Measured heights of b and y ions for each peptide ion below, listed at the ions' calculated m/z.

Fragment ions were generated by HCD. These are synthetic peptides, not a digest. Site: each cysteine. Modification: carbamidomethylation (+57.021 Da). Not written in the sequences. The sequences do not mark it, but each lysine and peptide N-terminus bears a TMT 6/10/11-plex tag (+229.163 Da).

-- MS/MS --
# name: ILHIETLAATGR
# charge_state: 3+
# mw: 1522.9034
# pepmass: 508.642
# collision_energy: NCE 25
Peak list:
175.119 [100] (y1)
297.202 [699] (b3^2)
333.188 [100] (y3)
353.744 [350] (b4^2)
404.225 [350] (y4)
418.266 [999] (b5^2)
456.338 [150] (b2)
468.789 [699] (b6^2)
475.262 [899] (y5)
525.331 [250] (b7^2)
560.850 [250] (b8^2)
588.346 [350] (y6)
593.397 [799] (b3)
596.369 [100] (b9^2)
689.394 [649] (y7)
706.481 [50] (b4)
818.437 [599] (y8)
931.521 [50] (y9)

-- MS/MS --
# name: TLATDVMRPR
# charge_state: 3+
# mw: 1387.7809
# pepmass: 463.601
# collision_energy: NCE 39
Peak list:
175.119 [200] (y1)
214.640 [20] (y3^2)
272.172 [300] (y2)
280.160 [60] (y4^2)
329.694 [999] (y5^2)
331.218 [250] (b1)
387.208 [60] (y6^2)
428.273 [30] (y3)
437.732 [30] (y7^2)
444.302 [350] (b2)
473.250 [50] (y8^2)
515.339 [240] (b3)
529.792 [70] (y9^2)
559.313 [60] (y4)
607.842 [20] (b9^2)
658.382 [40] (y5)
731.414 [270] (b5)
773.409 [20] (y6)
830.482 [20] (b6)
874.456 [20] (y7)
945.493 [20] (y8)

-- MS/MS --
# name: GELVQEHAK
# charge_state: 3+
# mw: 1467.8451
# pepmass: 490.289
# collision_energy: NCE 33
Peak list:
292.690 [559] (y3^2)
357.211 [60] (y4^2)
376.276 [440] (y1)
416.234 [170] (b2)
421.240 [40] (y5^2)
447.313 [999] (y2)
470.774 [20] (y6^2)
511.777 [210] (b7^2)
527.316 [20] (y7^2)
529.318 [519] (b3)
547.296 [50] (b8^2)
584.372 [310] (y3)
628.387 [440] (b4)
713.414 [120] (y4)
756.445 [190] (b5)
841.473 [40] (y5)
885.488 [240] (b6)

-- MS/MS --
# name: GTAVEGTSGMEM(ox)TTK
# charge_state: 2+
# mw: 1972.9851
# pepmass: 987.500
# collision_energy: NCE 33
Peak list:
287.192 [140] (b1)
376.276 [589] (y1)
388.239 [360] (b2)
459.276 [729] (b3)
477.323 [500] (y2)
558.345 [899] (b4)
578.371 [270] (y3)
687.387 [999] (b5)
725.406 [140] (y4)
744.409 [230] (b6)
845.457 [240] (b7)
932.489 [230] (b8)
989.510 [140] (b9)
1120.551 [240] (b10)
1129.543 [160] (y8)
1249.593 [280] (b11)
1287.612 [220] (y10)
1416.655 [160] (y11)

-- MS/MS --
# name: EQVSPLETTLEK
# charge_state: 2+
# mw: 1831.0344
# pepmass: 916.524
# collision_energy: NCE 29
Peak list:
359.213 [400] (b1)
376.276 [549] (y1)
487.271 [559] (b2)
505.318 [310] (y2)
586.340 [769] (b3)
618.402 [110] (y3)
673.372 [999] (b4)
719.450 [150] (y4)
737.422 [30] (y11^2)
820.498 [360] (y5)
883.509 [120] (b6)
949.540 [100] (y6)
1012.551 [270] (b7)
1062.624 [40] (y7)
1113.599 [90] (b8)
1159.677 [879] (y8)
1214.647 [80] (b9)
1246.709 [769] (y9)
1327.731 [120] (b10)
1345.778 [240] (y10)
1456.773 [310] (b11)
1473.836 [180] (y11)

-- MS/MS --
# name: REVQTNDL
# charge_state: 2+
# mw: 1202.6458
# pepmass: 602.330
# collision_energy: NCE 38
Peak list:
132.102 [30] (y1)
247.129 [70] (y2)
361.172 [20] (y3)
371.724 [110] (b4^2)
386.271 [30] (b1)
422.248 [80] (b5^2)
479.269 [210] (b6^2)
515.314 [30] (b2)
536.783 [999] (b7^2)
614.382 [50] (b3)
742.441 [50] (b4)
843.489 [20] (b5)
957.531 [30] (b6)
1072.558 [20] (b7)

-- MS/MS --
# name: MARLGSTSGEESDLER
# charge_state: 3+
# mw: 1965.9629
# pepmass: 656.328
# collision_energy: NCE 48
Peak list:
175.119 [999] (y1)
294.678 [100] (b3^2)
304.162 [120] (y2)
361.211 [270] (b1)
379.731 [20] (b5^2)
417.246 [639] (y3)
423.247 [20] (b6^2)
432.248 [190] (b2)
517.287 [50] (b8^2)
532.273 [50] (y4)
545.797 [100] (b9^2)
610.319 [230] (b10^2)
619.305 [140] (y5)
674.840 [90] (b11^2)
718.356 [30] (b12^2)
748.347 [100] (y6)
775.870 [100] (b13^2)
877.390 [20] (y7)
934.411 [70] (y8)
1021.443 [60] (y9)
1266.544 [30] (y12)

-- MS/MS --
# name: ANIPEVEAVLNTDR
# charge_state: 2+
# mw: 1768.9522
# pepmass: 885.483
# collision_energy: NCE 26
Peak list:
175.119 [549] (y1)
290.146 [20] (y2)
301.207 [240] (b1)
391.194 [20] (y3)
415.250 [390] (b2)
505.237 [40] (y4)
528.334 [999] (b3)
618.321 [50] (y5)
621.820 [20] (y11^2)
717.389 [30] (y6)
754.430 [100] (b5)
788.426 [130] (y7)
853.498 [80] (b6)
917.469 [50] (y8)
982.541 [110] (b7)
1016.537 [70] (y9)
1053.578 [50] (b8)
1145.580 [20] (y10)
1152.646 [80] (b9)
1242.632 [609] (y11)
1265.730 [40] (b10)
1355.717 [50] (y12)
1379.773 [20] (b11)
1469.759 [80] (y13)
1595.848 [130] (b13)

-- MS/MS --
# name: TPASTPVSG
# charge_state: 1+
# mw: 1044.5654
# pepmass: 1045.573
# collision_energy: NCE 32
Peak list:
331.218 [639] (b1)
359.193 [260] (y4)
460.240 [60] (y5)
499.308 [260] (b3)
547.272 [10] (y6)
586.340 [569] (b4)
687.387 [999] (b5)
715.362 [410] (y8)
883.509 [220] (b7)
970.541 [150] (b8)

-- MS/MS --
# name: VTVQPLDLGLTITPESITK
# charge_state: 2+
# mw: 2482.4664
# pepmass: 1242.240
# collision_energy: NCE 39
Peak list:
329.239 [460] (b1)
376.276 [370] (y1)
430.286 [669] (b2)
477.323 [310] (y2)
529.355 [549] (b3)
590.407 [140] (y3)
657.413 [999] (b4)
677.440 [230] (y4)
754.466 [30] (b5)
806.482 [40] (y5)
867.550 [90] (b6)
903.535 [789] (y6)
982.577 [350] (b7)
1004.583 [380] (y7)
1095.661 [100] (b8)
1117.667 [100] (y8)
1152.683 [90] (b9)
1218.714 [150] (y9)
1265.767 [50] (b10)
1366.814 [80] (b11)
1388.820 [160] (y11)
1501.904 [60] (y12)
1827.068 [40] (y15)

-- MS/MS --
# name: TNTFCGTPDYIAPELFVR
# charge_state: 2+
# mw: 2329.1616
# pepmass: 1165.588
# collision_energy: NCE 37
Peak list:
175.119 [549] (y1)
274.187 [100] (y2)
331.218 [390] (b1)
421.256 [100] (y3)
445.261 [440] (b2)
534.340 [470] (y4)
546.308 [549] (b3)
663.382 [20] (y5)
693.377 [400] (b4)
760.435 [490] (y6)
831.472 [330] (y7)
853.408 [260] (b5)
910.429 [270] (b6)
944.556 [110] (y8)
1011.477 [539] (b7)
1107.620 [999] (y9)
1222.647 [60] (y10)
1223.556 [350] (b9)
1319.699 [440] (y11)
1386.620 [110] (b10)
1420.747 [40] (y12)
1477.769 [120] (y13)
1499.704 [80] (b11)
1570.741 [50] (b12)
1637.799 [90] (y14)
1784.868 [40] (y15)

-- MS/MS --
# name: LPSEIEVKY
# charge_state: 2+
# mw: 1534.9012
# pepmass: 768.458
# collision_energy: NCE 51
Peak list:
343.254 [999] (b1)
384.229 [20] (y4^2)
440.307 [70] (b2)
527.339 [100] (b3)
539.339 [280] (y2)
638.407 [120] (y3)
656.382 [300] (b4)
767.450 [60] (y4)
769.466 [40] (b5)
880.534 [20] (y5)
898.508 [50] (b6)
1096.609 [10] (y7)
1193.661 [10] (y8)

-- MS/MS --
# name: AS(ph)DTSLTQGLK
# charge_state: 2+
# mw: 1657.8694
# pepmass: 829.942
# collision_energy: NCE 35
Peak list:
301.207 [370] (b1)
376.276 [999] (y1)
388.247 [90] (y5^2)
468.206 [40] (b2)
489.360 [220] (y2)
546.381 [480] (y3)
583.233 [150] (b3)
674.440 [240] (y4)
775.488 [330] (y5)
975.604 [120] (y7)
1076.651 [270] (y8)
1191.678 [80] (y9)